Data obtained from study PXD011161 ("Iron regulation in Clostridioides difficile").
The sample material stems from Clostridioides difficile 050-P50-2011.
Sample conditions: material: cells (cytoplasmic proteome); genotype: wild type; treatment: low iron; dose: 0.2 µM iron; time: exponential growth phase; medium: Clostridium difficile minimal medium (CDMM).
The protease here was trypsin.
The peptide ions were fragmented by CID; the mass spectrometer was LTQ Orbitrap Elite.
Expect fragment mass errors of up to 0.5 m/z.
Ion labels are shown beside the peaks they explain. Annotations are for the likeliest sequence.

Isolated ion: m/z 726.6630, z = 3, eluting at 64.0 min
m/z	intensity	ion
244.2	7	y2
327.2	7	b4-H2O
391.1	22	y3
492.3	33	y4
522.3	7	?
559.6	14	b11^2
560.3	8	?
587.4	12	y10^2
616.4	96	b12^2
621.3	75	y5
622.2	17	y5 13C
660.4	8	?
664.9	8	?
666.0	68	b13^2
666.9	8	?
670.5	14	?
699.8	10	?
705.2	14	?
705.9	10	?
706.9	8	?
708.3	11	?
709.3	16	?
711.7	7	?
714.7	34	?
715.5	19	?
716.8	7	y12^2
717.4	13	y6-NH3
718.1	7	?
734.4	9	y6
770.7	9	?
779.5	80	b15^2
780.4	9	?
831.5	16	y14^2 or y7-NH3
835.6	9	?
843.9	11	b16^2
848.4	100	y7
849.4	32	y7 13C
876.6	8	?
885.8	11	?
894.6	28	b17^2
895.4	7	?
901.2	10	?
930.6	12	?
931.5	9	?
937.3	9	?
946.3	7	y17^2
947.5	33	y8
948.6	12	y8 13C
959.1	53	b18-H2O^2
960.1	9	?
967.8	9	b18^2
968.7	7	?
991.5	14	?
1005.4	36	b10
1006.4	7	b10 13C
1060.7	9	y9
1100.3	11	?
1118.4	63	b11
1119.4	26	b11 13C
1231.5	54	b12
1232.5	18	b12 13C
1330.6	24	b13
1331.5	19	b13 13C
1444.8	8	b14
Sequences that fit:
1. TGEGDGDDEEILVNLETM[+15.9949]PK 99%
Formula: C89H144N22O39S
Monoisotopic mass: 2176.9682 Da
Intensity explained: 76%
Cleavages seen: 11 of 19
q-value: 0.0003
Protein match: Tellurium resistance protein terD1 (terD1, Q186J1)
Taxon: Clostridioides difficile
Residues whose order the peaks leave open: T1-E3, G4-D8, P19-K20